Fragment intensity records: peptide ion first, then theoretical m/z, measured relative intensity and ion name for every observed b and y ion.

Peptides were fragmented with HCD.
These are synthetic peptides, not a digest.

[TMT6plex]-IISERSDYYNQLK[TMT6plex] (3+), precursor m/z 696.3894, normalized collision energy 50
343.254[999] (b1)
376.276[639] (y1)
414.761[60] (b5²⁺)
456.338[579] (b2)
458.277[30] (b6²⁺)
489.360[220] (y2)
515.790[240] (b7²⁺)
543.370[310] (b3)
597.322[20] (b8²⁺)
672.413[270] (b4)
731.461[70] (y4)
735.875[20] (b10²⁺)
856.446[40] (b12²⁺)
894.525[30] (y5)
1030.573[90] (b7)
1172.615[20] (y7)
1470.743[10] (b10)

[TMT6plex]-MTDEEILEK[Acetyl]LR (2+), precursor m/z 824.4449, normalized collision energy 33
175.119[909] (y1)
288.203[110] (y2)
361.211[789] (b1)
458.309[589] (y3)
462.258[230] (b2)
577.285[999] (b3)
587.351[90] (y4)
680.847[30] (b9²⁺)
700.435[120] (y5)
706.328[190] (b4)
813.519[200] (y6)
835.370[390] (b5)
942.562[130] (y7)
948.455[230] (b6)
1061.539[160] (b7)
1071.604[370] (y8)
1186.631[80] (y9)
1190.581[180] (b8)
1287.679[170] (y10)
1360.687[40] (b9)

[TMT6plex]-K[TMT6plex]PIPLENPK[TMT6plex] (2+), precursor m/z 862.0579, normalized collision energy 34
376.276[90] (y1)
463.779[40] (y6²⁺)
473.328[789] (y2)
568.876[60] (b6²⁺)
587.428[999] (b1)
625.897[100] (b7²⁺)
674.424[20] (b8²⁺)
684.481[50] (b2)
716.414[70] (y4)
797.565[330] (b3)
829.498[20] (y5)
926.551[539] (y6)
1007.702[40] (b5)
1039.635[20] (y7)
1136.688[699] (y8)
1250.787[210] (b7)

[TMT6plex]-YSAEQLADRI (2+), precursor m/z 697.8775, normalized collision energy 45
132.102[70] (y1)
288.203[999] (y2)
393.234[480] (b1)
403.230[50] (y3)
474.267[140] (y4)
480.266[440] (b2)
551.303[579] (b3)
587.351[60] (y5)
632.330[20] (b9²⁺)
680.345[769] (b4)
715.410[110] (y6)
808.404[539] (b5)
844.452[20] (y7)
915.489[30] (y8)
921.488[80] (b6)
992.525[30] (b7)
1002.521[80] (y9)
1107.552[80] (b8)

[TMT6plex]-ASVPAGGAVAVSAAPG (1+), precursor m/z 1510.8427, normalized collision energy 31
173.092[20] (y2)
301.207[110] (b1)
388.239[370] (b2)
487.308[999] (b3)
584.361[60] (b4)
655.398[200] (b5)
712.419[120] (b6)
769.441[160] (b7)
840.478[500] (b8)
939.546[619] (b9)
1010.583[749] (b10)
1024.542[40] (y13)
1109.652[619] (b11)
1196.684[330] (b12)
1267.721[400] (b13)
1338.758[599] (b14)

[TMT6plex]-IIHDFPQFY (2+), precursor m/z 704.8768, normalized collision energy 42
182.081[50] (y1)
329.150[30] (y2)
343.254[350] (b1)
354.716[999] (b4²⁺)
428.250[110] (b5²⁺)
456.338[500] (b2)
476.776[40] (b6²⁺)
593.397[90] (b3)
708.424[480] (b4)
855.493[70] (b5)

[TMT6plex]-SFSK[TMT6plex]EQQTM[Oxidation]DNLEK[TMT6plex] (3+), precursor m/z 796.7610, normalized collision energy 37
317.202[317] (b1)
376.276[999] (y1)
454.784[153] (b4²⁺)
464.271[188] (b2)
505.318[905] (y2)
519.305[588] (b5²⁺)
551.303[141] (b3)
583.335[917] (b6²⁺)
618.402[353] (y3)
647.364[787] (b7²⁺)
697.888[470] (b8²⁺)
732.445[928] (y4)
771.405[35] (b9²⁺)
828.919[129] (b10²⁺)
847.472[376] (y5)
885.940[94] (b11²⁺)
908.561[71] (b4)
919.490[24] (y11²⁺)
942.482[35] (b12²⁺)
994.508[47] (y6)
1007.004[59] (b13²⁺)
1036.540[47] (y13²⁺)
1037.603[153] (b5)
1095.555[35] (y7)
1165.662[129] (b6)
1223.614[24] (y8)
1293.720[82] (b7)
1394.768[35] (b8)

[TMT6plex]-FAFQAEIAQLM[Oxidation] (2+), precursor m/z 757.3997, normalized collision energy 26
166.053[250] (y1)
279.137[569] (y2)
377.239[10] (b1)
407.196[110] (y3)
448.276[30] (b2)
478.233[140] (y4)
591.317[40] (y5)
595.344[60] (b3)
723.403[150] (b4)
794.440[160] (b5)
923.482[999] (b6)
1036.567[619] (b7)
1107.604[669] (b8)
1235.662[659] (b9)
1348.746[120] (b10)

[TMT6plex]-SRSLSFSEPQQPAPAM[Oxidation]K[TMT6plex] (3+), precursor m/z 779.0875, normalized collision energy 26
346.204[238] (y4²⁺)
430.249[238] (y6²⁺)
562.301[190] (b8²⁺)
606.834[143] (y9²⁺)
610.827[48] (b9²⁺)
674.857[238] (b10²⁺)
691.401[333] (y4)
738.886[999] (b11²⁺)
762.438[48] (y5)
787.412[48] (b12²⁺)
822.931[476] (b13²⁺)
859.491[476] (y6)
1123.594[190] (b8)
1348.706[48] (b10)
1476.764[95] (b11)

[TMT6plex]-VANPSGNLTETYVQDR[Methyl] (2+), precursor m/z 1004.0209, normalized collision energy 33
189.135[579] (y1)
304.162[40] (y2)
329.239[599] (b1)
400.276[460] (b2)
432.220[60] (y3)
514.319[999] (b3)
531.289[40] (y4)
611.371[30] (b4)
694.352[60] (y5)
698.403[100] (b5)
747.365[90] (y13²⁺)
755.425[50] (b6)
795.400[170] (y6)
869.468[130] (b7)
924.442[50] (y7)
982.552[210] (b8)
1025.490[110] (y8)
1083.600[90] (b9)
1138.574[50] (y9)
1212.642[100] (b10)
1252.617[40] (y10)
1309.638[110] (y11)
1313.690[80] (b11)
1396.670[50] (y12)
1476.753[90] (b12)
1493.723[539] (y13)
1575.822[50] (b13)
1607.766[160] (y14)
1678.803[230] (y15)
1818.907[100] (b15)